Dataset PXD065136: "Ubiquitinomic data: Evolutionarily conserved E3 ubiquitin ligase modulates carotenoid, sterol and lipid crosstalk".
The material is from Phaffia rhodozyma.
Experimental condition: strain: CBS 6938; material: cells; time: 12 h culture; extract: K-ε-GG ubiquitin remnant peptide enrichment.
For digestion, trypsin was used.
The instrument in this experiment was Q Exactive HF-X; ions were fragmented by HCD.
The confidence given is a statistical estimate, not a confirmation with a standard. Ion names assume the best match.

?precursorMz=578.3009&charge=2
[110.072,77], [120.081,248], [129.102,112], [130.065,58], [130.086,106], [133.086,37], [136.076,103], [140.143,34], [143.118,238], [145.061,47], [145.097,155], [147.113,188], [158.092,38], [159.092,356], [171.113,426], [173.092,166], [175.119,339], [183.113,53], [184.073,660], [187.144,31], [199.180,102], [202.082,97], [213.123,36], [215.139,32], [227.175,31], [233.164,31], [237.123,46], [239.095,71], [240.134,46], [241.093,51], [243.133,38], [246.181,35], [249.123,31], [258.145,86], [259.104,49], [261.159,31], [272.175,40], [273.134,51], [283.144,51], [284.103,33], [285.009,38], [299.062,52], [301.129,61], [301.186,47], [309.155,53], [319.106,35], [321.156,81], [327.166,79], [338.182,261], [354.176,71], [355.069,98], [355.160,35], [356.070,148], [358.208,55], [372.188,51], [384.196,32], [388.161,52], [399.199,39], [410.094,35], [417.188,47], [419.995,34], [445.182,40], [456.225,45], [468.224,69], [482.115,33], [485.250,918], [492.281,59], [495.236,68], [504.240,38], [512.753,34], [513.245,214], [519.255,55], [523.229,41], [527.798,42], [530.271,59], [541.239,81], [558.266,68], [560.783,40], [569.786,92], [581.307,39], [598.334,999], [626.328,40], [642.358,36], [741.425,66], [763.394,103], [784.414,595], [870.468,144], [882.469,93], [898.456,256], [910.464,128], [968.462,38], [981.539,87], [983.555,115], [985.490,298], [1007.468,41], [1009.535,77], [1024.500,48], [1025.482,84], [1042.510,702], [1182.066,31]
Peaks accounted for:
- y4, 598.334
- y3, 485.250
- y8, 1042.510
- internal SN-H2O, 184.073
- y5, 784.414
- b2, 171.113
- Imm-W, 159.092
- y1, 175.119
- y7, 985.490
- y2, 338.182
- y6, 898.456
- Imm-F, 120.081
- a2, 143.118
- y8-NH3++, 513.245
- Imm-Y, 136.076
- internal SN, 202.082
- precursor-NH3++, 569.786
- b3, 258.145
- y8-NH3, 1025.482
- y2-NH3, 321.156
- b5-NH3, 541.239
- b4-H2O, 354.176
- y3-NH3, 468.224
- b5, 558.266
- internal NW, 301.129
- a5, 530.271
- internal SNW, 388.161
- b4, 372.188
- internal NW-CO, 273.134
- internal GSN-H2O, 241.093
- internal GSN, 259.104
- y8-H2O, 1024.500
- internal GS, 145.061
- b3-H2O, 240.134
- internal GSNW, 445.182
- y4-NH3, 581.307
- y1-NH3, 158.092
- y7-NH3, 968.462
- b4-NH3, 355.160
- y8-H2O++, 512.753
- y5-NH3++, 384.196
- internal IF, 261.159
- internal IF-CO, 233.164
First choice: LGSNWIFYR [near certain]
Elemental formula: C56H78N14O13 | Calculated monoisotopic mass: 1154.5873 Da | Error: -0.0 ppm | Backbone bonds with an ion: 8 of 8 | From protein: Lysophospholipase (A0A0F7SNJ5) | Species: Phaffia rhodozyma | Precursor neutral mass: 1154.587 Da